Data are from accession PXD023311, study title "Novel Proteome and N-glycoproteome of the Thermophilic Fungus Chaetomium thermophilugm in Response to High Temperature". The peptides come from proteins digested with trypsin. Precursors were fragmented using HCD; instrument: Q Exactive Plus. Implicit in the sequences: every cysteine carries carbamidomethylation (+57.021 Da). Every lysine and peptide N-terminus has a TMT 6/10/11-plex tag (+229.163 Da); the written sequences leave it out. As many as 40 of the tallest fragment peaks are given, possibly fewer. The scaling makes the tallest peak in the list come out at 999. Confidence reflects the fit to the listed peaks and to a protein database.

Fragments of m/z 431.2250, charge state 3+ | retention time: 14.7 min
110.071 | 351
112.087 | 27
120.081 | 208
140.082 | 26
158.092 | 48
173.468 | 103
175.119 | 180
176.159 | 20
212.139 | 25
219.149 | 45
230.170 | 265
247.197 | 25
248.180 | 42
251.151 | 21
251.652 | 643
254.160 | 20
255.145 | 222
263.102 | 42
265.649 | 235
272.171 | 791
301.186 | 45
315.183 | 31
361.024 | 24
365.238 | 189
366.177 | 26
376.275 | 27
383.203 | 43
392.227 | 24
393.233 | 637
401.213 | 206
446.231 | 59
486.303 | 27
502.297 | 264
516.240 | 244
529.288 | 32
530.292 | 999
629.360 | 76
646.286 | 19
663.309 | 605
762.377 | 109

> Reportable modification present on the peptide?
Modifications to report: none.

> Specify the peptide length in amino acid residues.
Residue count: 8.

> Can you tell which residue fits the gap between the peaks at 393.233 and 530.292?
Gap: 137.059 | Match: histidine (H) | Residue mass: 137.059

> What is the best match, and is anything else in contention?
#1 YHVFDEPR (99%)

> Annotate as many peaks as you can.
| m/z | ion |
|---|---|
| 110.071 | immonium H |
| 112.087 | immonium R-NH3 |
| 120.081 | immonium F |
| 158.092 | y1-NH3+ |
| 175.119 | y1+ |
| 230.170 | intact tag |
| 254.160 | y2-H2O+ |
| 255.145 | y2-NH3+ |
| 263.102 | int FD |
| 265.649 | b2++ |
| 272.171 | y2+ |
| 315.183 | b3++ |
| 365.238 | a1+ |
| 383.203 | y3-H2O+ |
| 393.233 | b1+ |
| 401.213 | y3+ |
| 446.231 | b5++ |
| 502.297 | a2+ |
| 516.240 | y4+ |
| 530.292 | b2+ |
| 629.360 | b3+ |
| 646.286 | y5-NH3+ |
| 663.309 | y5+ |
| 762.377 | y6+ |

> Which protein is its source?
Calcofluor white hypersensitive protein (CTHT_0020100, G0S388, Chaetomium thermophilum), residues 952 to 959.

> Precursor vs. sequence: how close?
The m/z calculates to 431.2259, so the error is -2.2 ppm.